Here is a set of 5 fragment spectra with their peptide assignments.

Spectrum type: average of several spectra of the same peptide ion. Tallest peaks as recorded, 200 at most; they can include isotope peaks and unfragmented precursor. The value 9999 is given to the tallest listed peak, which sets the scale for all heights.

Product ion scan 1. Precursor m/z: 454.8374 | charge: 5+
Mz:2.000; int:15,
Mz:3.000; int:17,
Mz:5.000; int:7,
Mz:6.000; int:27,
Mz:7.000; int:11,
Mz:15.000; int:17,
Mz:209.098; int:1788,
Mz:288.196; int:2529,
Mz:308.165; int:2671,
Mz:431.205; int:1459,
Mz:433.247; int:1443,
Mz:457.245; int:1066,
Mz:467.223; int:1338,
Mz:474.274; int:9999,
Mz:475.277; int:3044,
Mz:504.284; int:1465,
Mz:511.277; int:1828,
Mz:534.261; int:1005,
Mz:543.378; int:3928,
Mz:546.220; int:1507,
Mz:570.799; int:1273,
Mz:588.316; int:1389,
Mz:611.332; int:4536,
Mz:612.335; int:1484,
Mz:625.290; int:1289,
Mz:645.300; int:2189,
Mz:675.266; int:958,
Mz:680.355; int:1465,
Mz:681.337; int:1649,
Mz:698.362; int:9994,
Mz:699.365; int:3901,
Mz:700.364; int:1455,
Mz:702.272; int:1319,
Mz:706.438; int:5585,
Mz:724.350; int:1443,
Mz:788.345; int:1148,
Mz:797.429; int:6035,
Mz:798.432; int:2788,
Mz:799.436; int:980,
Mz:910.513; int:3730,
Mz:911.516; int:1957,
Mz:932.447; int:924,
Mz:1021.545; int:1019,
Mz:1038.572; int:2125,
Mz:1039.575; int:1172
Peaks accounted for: 209.098 b2; 288.196 y2; 308.165 b3; 457.245 y3-NH3; 467.223 internal LTHD; 474.274 y3; 475.277 y3 isotope; 504.284 b5-H2O; 511.277 y8-NH3²⁺; 588.316 y9²⁺; 611.332 y4; 612.335 y4 isotope; 680.355 y5-H2O; 681.337 y5-NH3; 698.362 y5; 699.365 y5 isotope; 700.364 y5 2nd isotope; 797.429 y6; 798.432 y6 isotope; 799.436 y6 2nd isotope; 910.513 y7; 911.516 y7 isotope; 932.447 b9; 1021.545 y8-NH3; 1038.572 y8; 1039.575 y8 isotope
Match: AHVLTHDTGYHQLVSHWLR
Conf.: 99%

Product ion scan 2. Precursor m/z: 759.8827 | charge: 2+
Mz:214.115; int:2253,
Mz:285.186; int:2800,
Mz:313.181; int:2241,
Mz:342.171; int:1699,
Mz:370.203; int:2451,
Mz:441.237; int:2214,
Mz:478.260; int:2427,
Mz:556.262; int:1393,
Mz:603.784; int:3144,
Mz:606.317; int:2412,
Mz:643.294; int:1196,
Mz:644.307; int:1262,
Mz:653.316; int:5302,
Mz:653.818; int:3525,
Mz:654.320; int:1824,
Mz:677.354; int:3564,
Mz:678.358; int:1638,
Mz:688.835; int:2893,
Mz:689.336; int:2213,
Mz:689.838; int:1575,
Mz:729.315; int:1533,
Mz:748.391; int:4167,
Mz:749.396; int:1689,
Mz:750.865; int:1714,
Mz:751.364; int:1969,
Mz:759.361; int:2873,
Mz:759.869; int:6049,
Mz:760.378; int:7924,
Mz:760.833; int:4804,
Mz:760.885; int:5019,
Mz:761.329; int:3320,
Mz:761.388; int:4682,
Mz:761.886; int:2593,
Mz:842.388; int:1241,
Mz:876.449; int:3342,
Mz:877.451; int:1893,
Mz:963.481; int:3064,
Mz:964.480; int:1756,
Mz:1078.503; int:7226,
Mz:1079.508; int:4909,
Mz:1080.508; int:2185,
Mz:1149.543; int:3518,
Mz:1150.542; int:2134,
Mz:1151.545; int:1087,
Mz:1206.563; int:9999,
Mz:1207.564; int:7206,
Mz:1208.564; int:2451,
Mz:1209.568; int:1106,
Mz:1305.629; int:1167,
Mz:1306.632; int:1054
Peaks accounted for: 214.115 b3; 285.186 a4; 313.181 b4; 370.203 b5; 441.237 b6; 478.260 y4; 556.262 b7; 603.784 y12²⁺; 606.317 y5; 643.294 b8; 644.307 y13-H2O²⁺; 653.316 y13²⁺; 653.818 y13²⁺ isotope; 654.320 y13²⁺ 2nd isotope; 677.354 y6; 678.358 y6 isotope; 688.835 y14²⁺; 689.336 y14²⁺ isotope; 689.838 y14²⁺ 2nd isotope; 748.391 y7; 749.396 y7 isotope; 750.865 prec-H2O²⁺; 751.364 prec-NH3²⁺; 759.869 prec²⁺; 760.378 prec²⁺ isotope; 760.885 prec²⁺ 2nd isotope; 761.388 prec²⁺ 3rd isotope; 842.388 b10; 876.449 y8; 877.451 y8 isotope; 963.481 y9; 964.480 y9 isotope; 1078.503 y10; 1079.508 y10 isotope; 1080.508 y10 2nd isotope; 1149.543 y11; 1150.542 y11 isotope; 1151.545 y11 2nd isotope; 1206.563 y12; 1207.564 y12 isotope; 1208.564 y12 2nd isotope; 1209.568 y12 3rd isotope; 1305.629 y13; 1306.632 y13 isotope
Match: AAAVGAN[+0.9840]SQAAQSMLK
Conf.: 99%

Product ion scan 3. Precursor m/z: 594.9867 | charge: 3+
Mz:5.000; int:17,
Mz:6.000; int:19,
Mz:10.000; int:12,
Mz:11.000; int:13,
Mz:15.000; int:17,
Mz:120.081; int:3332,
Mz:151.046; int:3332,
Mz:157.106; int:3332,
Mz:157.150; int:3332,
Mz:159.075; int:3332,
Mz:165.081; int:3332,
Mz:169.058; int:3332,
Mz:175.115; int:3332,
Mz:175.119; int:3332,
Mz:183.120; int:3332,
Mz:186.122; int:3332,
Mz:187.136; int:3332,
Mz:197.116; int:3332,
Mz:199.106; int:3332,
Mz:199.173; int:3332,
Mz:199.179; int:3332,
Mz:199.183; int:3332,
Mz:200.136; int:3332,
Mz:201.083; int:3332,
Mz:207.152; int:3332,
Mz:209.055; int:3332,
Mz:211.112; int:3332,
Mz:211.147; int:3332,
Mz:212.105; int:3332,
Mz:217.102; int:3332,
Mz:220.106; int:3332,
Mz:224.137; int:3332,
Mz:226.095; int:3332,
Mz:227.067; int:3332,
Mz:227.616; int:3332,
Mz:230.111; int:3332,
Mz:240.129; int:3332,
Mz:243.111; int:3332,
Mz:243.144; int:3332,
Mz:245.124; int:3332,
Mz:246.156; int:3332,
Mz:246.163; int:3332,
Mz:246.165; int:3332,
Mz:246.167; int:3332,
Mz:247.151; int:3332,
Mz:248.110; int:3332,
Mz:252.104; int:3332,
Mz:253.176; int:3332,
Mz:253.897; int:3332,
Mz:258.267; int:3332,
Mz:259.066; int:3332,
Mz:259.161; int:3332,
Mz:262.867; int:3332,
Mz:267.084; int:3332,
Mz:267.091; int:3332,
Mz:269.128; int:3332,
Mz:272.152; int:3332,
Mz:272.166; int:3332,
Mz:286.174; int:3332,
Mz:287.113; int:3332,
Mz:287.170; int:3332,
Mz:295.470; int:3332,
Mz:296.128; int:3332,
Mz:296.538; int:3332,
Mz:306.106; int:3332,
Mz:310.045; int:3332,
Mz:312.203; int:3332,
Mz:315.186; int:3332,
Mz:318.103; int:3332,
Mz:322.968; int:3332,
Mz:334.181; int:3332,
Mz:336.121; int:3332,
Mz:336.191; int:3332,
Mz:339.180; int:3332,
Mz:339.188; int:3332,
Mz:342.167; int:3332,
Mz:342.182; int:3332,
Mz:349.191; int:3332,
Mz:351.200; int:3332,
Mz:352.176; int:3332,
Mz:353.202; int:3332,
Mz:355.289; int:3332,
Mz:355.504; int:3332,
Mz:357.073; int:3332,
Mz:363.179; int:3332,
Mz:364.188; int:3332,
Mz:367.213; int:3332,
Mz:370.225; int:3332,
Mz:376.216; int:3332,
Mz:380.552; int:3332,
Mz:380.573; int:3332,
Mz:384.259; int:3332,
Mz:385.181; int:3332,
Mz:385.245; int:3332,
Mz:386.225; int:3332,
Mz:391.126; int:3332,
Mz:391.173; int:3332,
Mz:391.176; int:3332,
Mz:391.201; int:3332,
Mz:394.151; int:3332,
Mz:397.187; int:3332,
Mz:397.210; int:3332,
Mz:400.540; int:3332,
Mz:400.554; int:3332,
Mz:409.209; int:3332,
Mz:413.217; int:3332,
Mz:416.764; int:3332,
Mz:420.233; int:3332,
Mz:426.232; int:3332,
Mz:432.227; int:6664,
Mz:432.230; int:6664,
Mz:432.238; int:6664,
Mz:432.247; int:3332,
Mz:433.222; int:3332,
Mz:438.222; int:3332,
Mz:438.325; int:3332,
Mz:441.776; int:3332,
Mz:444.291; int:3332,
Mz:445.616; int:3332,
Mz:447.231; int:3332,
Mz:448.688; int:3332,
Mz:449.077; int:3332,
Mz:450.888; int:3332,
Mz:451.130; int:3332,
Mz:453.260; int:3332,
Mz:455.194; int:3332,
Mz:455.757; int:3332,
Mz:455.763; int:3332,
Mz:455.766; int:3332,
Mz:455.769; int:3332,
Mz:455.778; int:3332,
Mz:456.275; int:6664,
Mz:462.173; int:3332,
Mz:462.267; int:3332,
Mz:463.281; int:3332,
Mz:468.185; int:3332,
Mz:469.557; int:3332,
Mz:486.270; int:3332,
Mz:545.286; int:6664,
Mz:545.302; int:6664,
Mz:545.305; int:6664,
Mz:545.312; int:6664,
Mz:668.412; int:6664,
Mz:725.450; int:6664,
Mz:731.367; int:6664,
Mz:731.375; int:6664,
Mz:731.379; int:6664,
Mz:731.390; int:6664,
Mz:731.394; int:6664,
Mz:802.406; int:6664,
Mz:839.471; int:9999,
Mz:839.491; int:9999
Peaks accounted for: 157.106 y1-H2O; 175.119 y1; 246.156 y2; 367.213 b3-H2O; 432.227 y4; 455.757 b9²⁺; 545.305 y5; 668.412 b6; 731.367 y7; 802.406 y8; 839.471 b8
Match: DRLIAVGNAAADAIGEAR
Conf.: 99%

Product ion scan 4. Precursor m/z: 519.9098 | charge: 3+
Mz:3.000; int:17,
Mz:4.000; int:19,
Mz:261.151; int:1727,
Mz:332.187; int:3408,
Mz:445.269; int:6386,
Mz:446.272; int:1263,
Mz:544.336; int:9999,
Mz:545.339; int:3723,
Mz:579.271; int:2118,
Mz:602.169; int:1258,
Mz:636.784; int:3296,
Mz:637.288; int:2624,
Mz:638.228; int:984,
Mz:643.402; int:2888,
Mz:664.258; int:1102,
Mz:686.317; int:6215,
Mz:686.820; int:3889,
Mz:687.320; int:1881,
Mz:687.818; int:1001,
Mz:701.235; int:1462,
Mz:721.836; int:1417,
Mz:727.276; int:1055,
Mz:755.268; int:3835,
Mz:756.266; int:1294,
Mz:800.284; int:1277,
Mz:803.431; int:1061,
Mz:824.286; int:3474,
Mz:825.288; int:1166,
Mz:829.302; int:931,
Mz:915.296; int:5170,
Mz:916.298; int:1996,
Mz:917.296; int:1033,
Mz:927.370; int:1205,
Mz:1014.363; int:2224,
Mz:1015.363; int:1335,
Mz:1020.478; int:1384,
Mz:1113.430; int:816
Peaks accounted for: 261.151 y2; 332.187 y3; 445.269 y4; 446.272 y4 isotope; 544.336 y5; 545.339 y5 isotope; 579.271 y10²⁺; 636.784 y11²⁺; 637.288 y11²⁺ isotope; 643.402 y6; 686.317 y12²⁺; 686.820 y12²⁺ isotope; 687.320 y12²⁺ 2nd isotope; 687.818 y12²⁺ 3rd isotope; 721.836 y13²⁺; 727.276 a7; 755.268 b7; 756.266 b7 isotope; 803.431 y7; 915.296 b8; 916.298 b8 isotope; 917.296 b8 2nd isotope; 1014.363 b9; 1015.363 b9 isotope; 1020.478 y9; 1113.430 b10
Match: DAVDHGC[+57.0215]C[+57.0215]VVLANK
Conf.: 99%

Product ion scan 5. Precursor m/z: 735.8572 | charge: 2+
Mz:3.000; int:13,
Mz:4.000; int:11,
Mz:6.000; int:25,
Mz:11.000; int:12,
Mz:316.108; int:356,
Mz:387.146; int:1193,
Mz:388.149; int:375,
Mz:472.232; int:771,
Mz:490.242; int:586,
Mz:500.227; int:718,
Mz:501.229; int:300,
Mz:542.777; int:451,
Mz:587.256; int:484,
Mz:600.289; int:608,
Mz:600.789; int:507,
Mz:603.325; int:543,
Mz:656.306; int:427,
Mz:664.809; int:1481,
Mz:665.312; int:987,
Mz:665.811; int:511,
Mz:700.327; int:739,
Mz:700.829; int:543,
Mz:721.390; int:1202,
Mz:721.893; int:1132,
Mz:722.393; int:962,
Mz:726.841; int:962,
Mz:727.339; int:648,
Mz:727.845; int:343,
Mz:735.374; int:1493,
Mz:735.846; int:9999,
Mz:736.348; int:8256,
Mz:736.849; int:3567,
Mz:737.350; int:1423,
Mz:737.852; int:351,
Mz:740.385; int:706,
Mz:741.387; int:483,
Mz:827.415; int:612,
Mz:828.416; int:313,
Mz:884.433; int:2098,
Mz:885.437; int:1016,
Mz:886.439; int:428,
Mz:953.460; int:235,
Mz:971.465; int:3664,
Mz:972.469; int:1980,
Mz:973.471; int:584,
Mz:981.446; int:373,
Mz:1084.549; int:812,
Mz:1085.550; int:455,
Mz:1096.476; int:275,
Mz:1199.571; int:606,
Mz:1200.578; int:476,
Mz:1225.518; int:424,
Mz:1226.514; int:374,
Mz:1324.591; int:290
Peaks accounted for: 316.108 internal AED; 387.146 b4; 388.149 b4 isotope; 472.232 y4-H2O; 490.242 y4; 500.227 b5; 501.229 b5 isotope; 542.777 y10²⁺; 587.256 b6; 600.289 y11²⁺; 600.789 y11²⁺ isotope; 603.325 y5; 664.809 y12²⁺; 665.312 y12²⁺ isotope; 665.811 y12²⁺ 2nd isotope; 700.327 y13²⁺; 700.829 y13²⁺ isotope; 726.841 prec-H2O²⁺; 727.339 prec-H2O²⁺ isotope; 727.845 prec-H2O²⁺ 2nd isotope; 735.846 prec²⁺; 736.348 prec²⁺ isotope; 736.849 prec²⁺ 2nd isotope; 737.350 prec²⁺ 3rd isotope; 740.385 y6; 741.387 y6 isotope; 827.415 y7; 828.416 y7 isotope; 884.433 y8; 885.437 y8 isotope; 886.439 y8 2nd isotope; 953.460 y9-H2O; 971.465 y9; 972.469 y9 isotope; 973.471 y9 2nd isotope; 981.446 b10; 1084.549 y10; 1085.550 y10 isotope; 1096.476 b11; 1199.571 y11; 1200.578 y11 isotope; 1225.518 b12; 1226.514 b12 isotope; 1324.591 b13
Match: AAEDLSGSHLDEVK
Conf.: 99%

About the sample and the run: Sample origin: Zea mays. Precursor fragmentation: CID.